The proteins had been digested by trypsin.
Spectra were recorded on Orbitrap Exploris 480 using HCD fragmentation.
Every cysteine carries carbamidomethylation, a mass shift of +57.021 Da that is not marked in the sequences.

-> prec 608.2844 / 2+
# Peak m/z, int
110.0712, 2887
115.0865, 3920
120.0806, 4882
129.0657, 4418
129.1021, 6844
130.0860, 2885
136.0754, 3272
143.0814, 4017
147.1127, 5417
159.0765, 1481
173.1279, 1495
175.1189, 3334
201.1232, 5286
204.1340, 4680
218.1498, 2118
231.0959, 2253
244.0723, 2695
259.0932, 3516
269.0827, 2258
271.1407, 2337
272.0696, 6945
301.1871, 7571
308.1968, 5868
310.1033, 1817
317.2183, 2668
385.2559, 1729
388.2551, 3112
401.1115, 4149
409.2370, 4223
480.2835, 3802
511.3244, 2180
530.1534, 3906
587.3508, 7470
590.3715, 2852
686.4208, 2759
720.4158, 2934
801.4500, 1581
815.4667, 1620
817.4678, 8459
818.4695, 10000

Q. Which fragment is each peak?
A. 587.3508 y6 | 272.0696 b2 | 129.1021 y1-H2O | 147.1127 y1 | 204.1340 y2 | 401.1115 b3 | 530.1534 b4 | 388.2551 y4 | 130.0860 y1-NH3 | 686.4208 y7 | 244.0723 a2 | 317.2183 y3 | 271.1407 int AQA | 815.4667 y8

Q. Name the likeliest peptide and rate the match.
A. (pyro)-QCEEVAQALGK
Posterior probability: 99%

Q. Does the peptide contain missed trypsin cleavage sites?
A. None were missed.

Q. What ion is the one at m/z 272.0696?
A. The peak at m/z 272.0696 is b2: the first 2 residues (QC), charge 1+.

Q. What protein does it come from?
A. Galactokinase (Galk1, Q9R0N0), residues 242 to 252.